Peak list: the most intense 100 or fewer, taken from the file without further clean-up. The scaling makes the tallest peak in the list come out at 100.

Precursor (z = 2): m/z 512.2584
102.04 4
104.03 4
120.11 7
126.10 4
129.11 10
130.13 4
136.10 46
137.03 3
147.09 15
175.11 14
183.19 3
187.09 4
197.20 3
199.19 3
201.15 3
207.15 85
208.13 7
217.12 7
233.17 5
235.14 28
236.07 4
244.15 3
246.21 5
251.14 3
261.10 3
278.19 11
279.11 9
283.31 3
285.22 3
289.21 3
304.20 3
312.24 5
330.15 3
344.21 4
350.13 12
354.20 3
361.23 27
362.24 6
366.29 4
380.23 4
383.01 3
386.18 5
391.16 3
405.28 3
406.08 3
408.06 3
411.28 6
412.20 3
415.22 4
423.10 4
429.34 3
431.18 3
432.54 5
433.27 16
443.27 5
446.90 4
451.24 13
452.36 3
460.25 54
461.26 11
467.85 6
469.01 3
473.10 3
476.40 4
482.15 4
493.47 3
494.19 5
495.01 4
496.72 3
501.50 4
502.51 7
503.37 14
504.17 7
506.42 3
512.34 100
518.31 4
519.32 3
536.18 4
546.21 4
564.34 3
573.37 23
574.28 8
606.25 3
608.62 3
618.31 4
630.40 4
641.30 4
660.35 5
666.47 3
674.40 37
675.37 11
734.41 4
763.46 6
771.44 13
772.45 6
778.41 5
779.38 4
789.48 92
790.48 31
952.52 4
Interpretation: AYDTIVGER, 0.99
PTMs: none
Calculated monoisotopic mass: 1022.5033 Da
From protein: ABC transporter related (Ccel_1769, B8I2X7)
Location: 485-493
Peak labels: 789.48: y7; 207.15: a2; 460.25: y4; 136.10: imm Y; 674.40: y6; 790.48: y7 iso1; 235.14: b2; 361.23: y3; 573.37: y5; 433.27: b4-H2O; 503.37: precursor-H2O^2; 175.11: y1; 771.44: y7-H2O; 451.24: b4; 350.13: b3; 461.26: y4 iso1; 675.37: y6 iso1; 278.19: y5-H2O^2; 574.28: y5 iso1; 217.12: b2-H2O; 362.24: y3 iso1; 443.27: y4-NH3; 344.21: y3-NH3; 952.52: y8; 452.36: b4 iso1; 304.20: y2; 564.34: b5

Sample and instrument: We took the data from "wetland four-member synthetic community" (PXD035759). Sample conditions: organism: Ruminiclostridium cellulolyticum + Desulfovibrio vulgaris + Methanospirillum hungatei + Methanosaeta concilii; strain: H10 + Hildenborough + JF-1 + GP6; material: cells (quad-culture cell pellet); medium: modified VM medium with 10 g/L cellulose. enzyme=trypsin. Acquisition: HCD on LTQ Orbitrap Elite. Expect fragment mass errors of up to 0.5 m/z.